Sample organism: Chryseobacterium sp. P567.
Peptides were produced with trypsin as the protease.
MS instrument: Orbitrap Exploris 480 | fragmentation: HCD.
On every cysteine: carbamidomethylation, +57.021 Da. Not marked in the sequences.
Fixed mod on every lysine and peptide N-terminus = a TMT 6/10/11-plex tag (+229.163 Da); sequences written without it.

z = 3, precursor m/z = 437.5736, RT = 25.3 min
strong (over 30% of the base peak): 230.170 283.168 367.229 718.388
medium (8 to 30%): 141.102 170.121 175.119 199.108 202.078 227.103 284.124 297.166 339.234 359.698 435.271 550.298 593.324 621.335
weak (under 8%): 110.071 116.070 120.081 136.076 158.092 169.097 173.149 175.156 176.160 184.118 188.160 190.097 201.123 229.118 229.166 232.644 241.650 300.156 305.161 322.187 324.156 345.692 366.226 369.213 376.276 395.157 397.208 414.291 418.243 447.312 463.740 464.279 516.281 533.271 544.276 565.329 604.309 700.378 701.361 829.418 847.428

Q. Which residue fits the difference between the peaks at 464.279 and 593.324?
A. The residue mass of glutamate (E) is 129.043, which matches the gap of 129.045.

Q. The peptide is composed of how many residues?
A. Peptide length = 9 residues.

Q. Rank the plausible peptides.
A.
1. HPEPADLFR (prob. 0.99)

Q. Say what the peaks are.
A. y1 +R 175.119 | y2 +F 322.187 | y3 +L 435.271 | y4 +D 550.298 | y5 +A 621.335 | y6 +P 718.388 | y6²⁺ 359.698 | y7 +E 847.428 | b1 +H 367.229 | b1²⁺ 184.118 | b2 +P 464.279 | b2²⁺ 232.644 | b3 +E 593.324 | b3²⁺ 297.166 | b4²⁺ +P 345.692 | y1-NH3 158.092 | y2-NH3 305.161 | y3-NH3 418.243 | y4-NH3 533.271 | y5-NH3 604.309 | y6-H2O 700.378 | y6-NH3 701.361 | y7-H2O 829.418 | y8-H2O²⁺ 463.740 | a1 339.234 | a3 565.329 | int. PA-CO 141.102 | int. PA 169.097 | int. PE-CO 199.108 | int. DL-CO 201.123 | int. PE 227.103 | int. DL 229.118 | int. PAD 284.124 | int. ADL 300.156 | int. PEP 324.156 | int. PADL 397.208 | int. PADLF 544.276 | imm H 110.071 | imm F 120.081 | cleaved tag 230.170

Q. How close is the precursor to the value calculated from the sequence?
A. Error in ppm: +0.6 (calculated m/z 437.5733).

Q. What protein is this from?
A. M1 family peptidase (EG352_11950, A0AAD1DVH2, Chryseobacterium indologenes), residues 545 to 553 (other genes whose proteins hold it: 1).